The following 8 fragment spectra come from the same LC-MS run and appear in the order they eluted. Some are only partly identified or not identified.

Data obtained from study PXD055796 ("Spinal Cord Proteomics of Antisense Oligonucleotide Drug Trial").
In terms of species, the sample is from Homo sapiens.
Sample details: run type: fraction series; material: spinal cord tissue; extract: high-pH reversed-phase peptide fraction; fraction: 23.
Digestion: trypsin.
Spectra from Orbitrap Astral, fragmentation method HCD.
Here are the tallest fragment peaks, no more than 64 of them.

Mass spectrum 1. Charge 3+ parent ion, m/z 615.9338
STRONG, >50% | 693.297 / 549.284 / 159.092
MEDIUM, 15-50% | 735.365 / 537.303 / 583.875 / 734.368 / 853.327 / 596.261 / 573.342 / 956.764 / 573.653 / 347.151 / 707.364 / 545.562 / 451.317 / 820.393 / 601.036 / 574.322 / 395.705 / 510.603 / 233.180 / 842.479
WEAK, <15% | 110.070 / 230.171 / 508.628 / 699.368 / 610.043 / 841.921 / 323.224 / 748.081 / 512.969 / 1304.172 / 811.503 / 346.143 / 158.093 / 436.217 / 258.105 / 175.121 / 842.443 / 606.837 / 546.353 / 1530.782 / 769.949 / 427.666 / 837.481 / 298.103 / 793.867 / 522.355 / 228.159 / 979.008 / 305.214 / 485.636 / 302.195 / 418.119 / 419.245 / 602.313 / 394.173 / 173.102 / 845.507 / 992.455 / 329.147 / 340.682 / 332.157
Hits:
1. (+304.21)-DEWQEC(+57.02)PC(+57.02)SSSR as its M+1 isotope (confidence 99%)
Modifications: a TMTpro tag on the N-terminus, carbamidomethylation on C6 and carbamidomethylation on C8
Formula: C68[13C]7H114N20[15N]2O28S2
From protein: Kelch repeat and BTB domain-containing protein 11 (KBTBD11, O94819)
Matched peaks:
m/z 693.297: y6+
m/z 549.284: b2+
m/z 159.092: imm(W)
m/z 735.365: b3+
m/z 853.327: y7+
m/z 347.151: y6++
m/z 707.364: a3+
m/z 158.093: y1-NH3+
m/z 436.217: y4+
m/z 175.121: y1+
m/z 305.214: cleaved tag
m/z 418.119: C(+57.02)PC(+57.02) internal
m/z 992.455: b5+
m/z 332.157: y3-NH3+

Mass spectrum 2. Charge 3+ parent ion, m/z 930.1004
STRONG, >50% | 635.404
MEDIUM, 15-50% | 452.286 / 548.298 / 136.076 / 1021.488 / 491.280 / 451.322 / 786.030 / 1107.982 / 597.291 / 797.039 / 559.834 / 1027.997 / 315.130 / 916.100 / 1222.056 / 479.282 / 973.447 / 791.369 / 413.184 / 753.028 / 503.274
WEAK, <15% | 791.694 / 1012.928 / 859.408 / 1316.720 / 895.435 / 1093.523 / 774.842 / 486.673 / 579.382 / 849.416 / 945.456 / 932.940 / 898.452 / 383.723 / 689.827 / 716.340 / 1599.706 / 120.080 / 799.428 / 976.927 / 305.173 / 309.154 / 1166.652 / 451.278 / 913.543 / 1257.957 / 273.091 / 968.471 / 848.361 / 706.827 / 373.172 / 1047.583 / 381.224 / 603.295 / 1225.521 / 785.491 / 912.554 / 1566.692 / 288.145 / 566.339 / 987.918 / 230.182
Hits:
1. (+304.21)-ADGPPGPHDGGDRPSAEARQ(+0.98)DAYF (confidence 55%)
Matched peaks:
m/z 548.298: b3+
m/z 136.076: imm(Y)
m/z 491.280: b2+
m/z 1222.056: b22-NH3++
m/z 859.408: b15++
m/z 120.080: imm(F)
m/z 799.428: b6+
m/z 603.295: b10++
m/z 1566.692: y14-NH3+

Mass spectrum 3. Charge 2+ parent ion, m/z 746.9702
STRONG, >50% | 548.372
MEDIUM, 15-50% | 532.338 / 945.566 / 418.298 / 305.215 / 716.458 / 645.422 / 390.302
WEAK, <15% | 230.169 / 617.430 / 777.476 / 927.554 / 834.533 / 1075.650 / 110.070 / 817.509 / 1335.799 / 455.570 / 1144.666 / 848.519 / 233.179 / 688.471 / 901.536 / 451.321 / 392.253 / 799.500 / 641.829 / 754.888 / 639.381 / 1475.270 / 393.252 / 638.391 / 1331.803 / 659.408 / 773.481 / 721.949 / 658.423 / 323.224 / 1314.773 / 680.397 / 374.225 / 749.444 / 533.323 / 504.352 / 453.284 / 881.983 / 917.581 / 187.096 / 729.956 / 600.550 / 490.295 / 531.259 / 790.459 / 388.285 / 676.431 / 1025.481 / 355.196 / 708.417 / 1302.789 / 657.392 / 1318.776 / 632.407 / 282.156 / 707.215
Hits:
1. (+304.21)-INLATQPK(+304.21) (confidence 99%)
Modifications: a TMTpro tag on the N-terminus and a TMTpro tag on K8
Formula: C55[13C]14H119N13[15N]4O18
From protein: Integrin beta-4 (ITGB4, P16144)
Matched peaks:
m/z 548.372: y2+
m/z 532.338: b2+
m/z 945.566: b6+
m/z 418.298: b1+
m/z 305.215: cleaved tag
m/z 716.458: b4+
m/z 645.422: b3+
m/z 390.302: a1+
m/z 617.430: a3+
m/z 777.476: y4+
m/z 927.554: b6-H2O+
m/z 1075.650: y7+
m/z 817.509: b5+
m/z 848.519: y5+
m/z 688.471: a4+
m/z 451.321: y1+
m/z 799.500: b5-H2O+
m/z 659.408: y3-NH3+
m/z 658.423: y3-H2O+
m/z 504.352: a2+
m/z 676.431: y3+

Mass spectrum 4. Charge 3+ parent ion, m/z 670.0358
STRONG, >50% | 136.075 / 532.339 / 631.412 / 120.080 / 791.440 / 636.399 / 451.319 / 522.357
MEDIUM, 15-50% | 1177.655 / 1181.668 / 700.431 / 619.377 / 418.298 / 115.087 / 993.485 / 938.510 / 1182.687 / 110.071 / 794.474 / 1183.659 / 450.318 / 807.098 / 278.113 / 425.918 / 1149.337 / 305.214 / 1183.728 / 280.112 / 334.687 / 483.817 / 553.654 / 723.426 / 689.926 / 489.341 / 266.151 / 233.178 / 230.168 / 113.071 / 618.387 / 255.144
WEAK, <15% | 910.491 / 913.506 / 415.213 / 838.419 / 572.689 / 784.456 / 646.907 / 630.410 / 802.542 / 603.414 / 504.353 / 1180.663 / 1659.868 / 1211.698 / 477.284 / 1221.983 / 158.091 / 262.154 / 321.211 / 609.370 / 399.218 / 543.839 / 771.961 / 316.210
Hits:
1. (+304.21)-LNVC(+57.02)FRN(+0.98)YNAK(+304.21) (confidence 75%)
2. (+304.21)-LNVC(+57.02)FRNYNAK(+304.21) as its M+1 isotope (confidence 15%)
The 1 Da shift has two readings: isotope or deamidation.
From protein: Fasciculation and elongation protein zeta-1 (FEZ1, Q99689)
Matched peaks (best match):
m/z 136.075: imm(Y)
m/z 532.339: b2+
m/z 631.412: b3+
m/z 120.080: imm(F)
m/z 791.440: b4+
m/z 636.399: y3+
m/z 451.319: y1+
m/z 522.357: y2+
m/z 619.377: y3-NH3+
m/z 418.298: b1+
m/z 938.510: b5+
m/z 278.113: YN internal
m/z 305.214: cleaved tag
m/z 618.387: y3-H2O+
m/z 603.414: a3+

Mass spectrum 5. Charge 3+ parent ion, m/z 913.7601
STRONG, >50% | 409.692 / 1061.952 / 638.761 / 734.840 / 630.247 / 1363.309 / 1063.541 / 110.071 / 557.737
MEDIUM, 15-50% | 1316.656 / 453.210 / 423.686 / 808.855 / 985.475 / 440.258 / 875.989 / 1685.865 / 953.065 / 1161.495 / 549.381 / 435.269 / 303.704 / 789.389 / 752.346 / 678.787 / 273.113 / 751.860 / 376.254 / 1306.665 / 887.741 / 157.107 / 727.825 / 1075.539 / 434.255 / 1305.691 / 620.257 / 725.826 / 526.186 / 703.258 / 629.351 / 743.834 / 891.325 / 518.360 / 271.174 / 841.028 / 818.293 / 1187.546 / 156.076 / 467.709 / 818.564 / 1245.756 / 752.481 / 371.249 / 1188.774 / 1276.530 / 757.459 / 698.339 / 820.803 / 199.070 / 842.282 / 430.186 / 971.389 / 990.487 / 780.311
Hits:
1. (+304.21)-EC(+57.02)DHSNNDRLEGAEIEEFLR as its M+2 isotope (confidence 15%)
2. (+304.21)-EC(+57.02)DHSN(+0.98)NDRLEGAEIEEFLR as its M+1 isotope (confidence 15%)
3. (+304.21)-EC(+57.02)DHSNN(+0.98)DRLEGAEIEEFLR as its M+1 isotope (confidence 10%)
The 1 Da shift has two readings: isotope or deamidation.
Matched peaks (best match):
m/z 638.761: b8++
m/z 630.247: b8-NH3++
m/z 1063.541: y9+
m/z 110.071: imm(H)
m/z 423.686: b4++
m/z 1161.495: b7+
m/z 435.269: y3+
m/z 157.107: y1-H2O+
m/z 434.255: b1+
m/z 1305.691: y11+
m/z 271.174: y2-NH3+
m/z 1276.530: b8+

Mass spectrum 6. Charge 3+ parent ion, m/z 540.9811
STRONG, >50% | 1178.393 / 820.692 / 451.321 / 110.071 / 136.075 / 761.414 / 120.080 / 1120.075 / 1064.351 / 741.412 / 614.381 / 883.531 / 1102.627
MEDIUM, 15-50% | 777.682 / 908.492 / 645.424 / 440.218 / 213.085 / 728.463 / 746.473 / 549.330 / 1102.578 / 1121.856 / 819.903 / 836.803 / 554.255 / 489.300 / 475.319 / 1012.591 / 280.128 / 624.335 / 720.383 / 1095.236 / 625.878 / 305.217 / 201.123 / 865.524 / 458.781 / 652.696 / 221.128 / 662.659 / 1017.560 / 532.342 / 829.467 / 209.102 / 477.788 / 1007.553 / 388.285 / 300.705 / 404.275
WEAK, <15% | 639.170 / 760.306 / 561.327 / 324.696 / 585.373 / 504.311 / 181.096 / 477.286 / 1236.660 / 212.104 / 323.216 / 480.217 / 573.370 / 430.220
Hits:
1. (+304.21)-INITEMYK(+304.21) as its M+1 isotope (confidence 85%)
2. (+304.21)-PFPDFVYK(+304.21) (confidence 10%)
More than one sequence is compatible with the scan.
Modifications: a TMTpro tag on the N-terminus and a TMTpro tag on K8
Formula: C61[13C]14H124N12[15N]4O20S
From protein: Thrombospondin type-1 domain-containing protein 4 (THSD4, Q6ZMP0)
Matched peaks (best match):
m/z 451.321: y1+
m/z 136.075: imm(Y)
m/z 614.381: y2+
m/z 645.424: b3+
m/z 728.463: b4-H2O+
m/z 746.473: b4+
m/z 305.217: cleaved tag
m/z 532.342: b2+

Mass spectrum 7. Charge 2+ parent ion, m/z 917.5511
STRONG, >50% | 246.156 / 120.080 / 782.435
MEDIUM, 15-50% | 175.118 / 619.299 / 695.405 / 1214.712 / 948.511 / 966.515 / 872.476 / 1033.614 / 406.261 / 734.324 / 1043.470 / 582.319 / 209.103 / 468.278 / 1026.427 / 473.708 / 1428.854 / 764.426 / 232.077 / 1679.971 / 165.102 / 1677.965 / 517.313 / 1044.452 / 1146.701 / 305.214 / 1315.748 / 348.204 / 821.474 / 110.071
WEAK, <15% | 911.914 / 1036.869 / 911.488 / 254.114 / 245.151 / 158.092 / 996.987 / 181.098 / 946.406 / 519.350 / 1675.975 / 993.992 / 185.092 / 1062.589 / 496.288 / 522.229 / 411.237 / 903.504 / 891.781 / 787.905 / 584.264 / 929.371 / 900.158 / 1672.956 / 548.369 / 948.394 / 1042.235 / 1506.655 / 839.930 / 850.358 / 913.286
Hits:
1. (+304.21)-TLTGGSLVLLTLDAR (confidence 99%)
Modifications: a TMTpro tag on the N-terminus
Formula: C75[13C]7H145N19[15N]2O25
From protein: AP-3 complex subunit beta-2 (AP3B2, Q13367)
Matched peaks:
m/z 246.156: y2+
m/z 175.118: y1+
m/z 1214.712: y12+
m/z 1033.614: b8+
m/z 406.261: b1+
m/z 1428.854: y14+
m/z 1146.701: b9+
m/z 305.214: cleaved tag
m/z 1315.748: y13+
m/z 821.474: b6+
m/z 158.092: y1-NH3+
m/z 519.350: b2+

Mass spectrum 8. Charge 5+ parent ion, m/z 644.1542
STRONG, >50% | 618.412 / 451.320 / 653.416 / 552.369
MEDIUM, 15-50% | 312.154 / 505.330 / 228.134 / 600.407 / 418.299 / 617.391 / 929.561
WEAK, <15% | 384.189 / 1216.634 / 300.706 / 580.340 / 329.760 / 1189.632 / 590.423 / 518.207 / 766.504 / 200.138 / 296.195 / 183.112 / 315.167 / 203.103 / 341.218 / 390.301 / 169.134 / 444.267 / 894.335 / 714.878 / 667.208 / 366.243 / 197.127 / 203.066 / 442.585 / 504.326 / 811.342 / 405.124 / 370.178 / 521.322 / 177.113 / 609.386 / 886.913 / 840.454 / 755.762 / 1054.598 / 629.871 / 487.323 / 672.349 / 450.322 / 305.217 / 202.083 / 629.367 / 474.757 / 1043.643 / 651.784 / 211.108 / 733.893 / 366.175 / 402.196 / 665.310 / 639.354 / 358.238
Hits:
1. (+304.21)-ISIPVDISDSDMMLNIINSSITTK(+304.21) as its M+1 isotope (confidence 90%)
Modifications: a TMTpro tag on the N-terminus and a TMTpro tag on K24
Formula: C127[13C]14H241N29[15N]4O46S2
From protein: T-complex protein 1 subunit gamma (CCT3, P49368)
Matched peaks:
m/z 618.412: b3+
m/z 451.320: y1+
m/z 653.416: y3+
m/z 552.369: y2+
m/z 312.154: PVD internal
m/z 505.330: b2+
m/z 228.134: LN internal
m/z 600.407: b3-H2O+
m/z 418.299: b1+
m/z 929.561: b6+
m/z 590.423: a3+
m/z 766.504: y4+
m/z 200.138: LN-CO internal
m/z 315.167: INS internal
m/z 203.103: TT internal
m/z 341.218: LNI internal
m/z 390.301: a1+
m/z 169.134: PV-CO internal
m/z 197.127: PV internal
m/z 203.066: SD internal
m/z 405.124: SDSD internal
m/z 1054.598: y7+
m/z 487.323: b2-H2O+
m/z 305.217: cleaved tag
m/z 202.083: NS internal
m/z 402.196: INSS internal